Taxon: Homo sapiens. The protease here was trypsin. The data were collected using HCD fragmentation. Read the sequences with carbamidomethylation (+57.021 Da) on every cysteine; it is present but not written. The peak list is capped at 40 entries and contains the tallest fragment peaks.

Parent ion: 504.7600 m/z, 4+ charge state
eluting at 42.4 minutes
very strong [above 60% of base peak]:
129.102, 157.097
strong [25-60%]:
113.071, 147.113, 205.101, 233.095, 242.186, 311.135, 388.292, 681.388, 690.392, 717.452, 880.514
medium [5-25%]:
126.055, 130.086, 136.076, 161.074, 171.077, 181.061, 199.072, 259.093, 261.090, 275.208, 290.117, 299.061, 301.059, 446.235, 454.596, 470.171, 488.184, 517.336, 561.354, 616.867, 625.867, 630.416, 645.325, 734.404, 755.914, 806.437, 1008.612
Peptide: ESGMTMEELKYSLELKK
Assignment confidence: 90%
Mods: none
Molecular formula: C87H146N20O30S2
Matched intensity: 68%
Bonds covered: 13 of 16
Source protein: C4b-binding protein beta chain (C4BPB, P20851)
Location: 228-244
Organism: Homo sapiens
Neutral mass: 2015.011 Da
Matched peaks: 147.11 y1; 275.21 y2; 388.29 y3; 517.34 y4; 630.42 y5; 717.45 y6; 880.51 y7; 1008.61 y8; 561.35 y9^2; 625.87 y10^2; 690.39 y11^2; 755.91 y12^2; 806.44 y13^2; 129.10 y1-18; 130.09 y1-17; 616.87 y10-18^2; 681.39 y11-18^2; 199.07 b2-18; 488.18 b5-18; 205.10 int(MT-28); 233.10 int(MT); 242.19 int(LK); 259.09 int(EE); 261.09 int(ME); 290.12 int(GMT); 136.08 Y immonium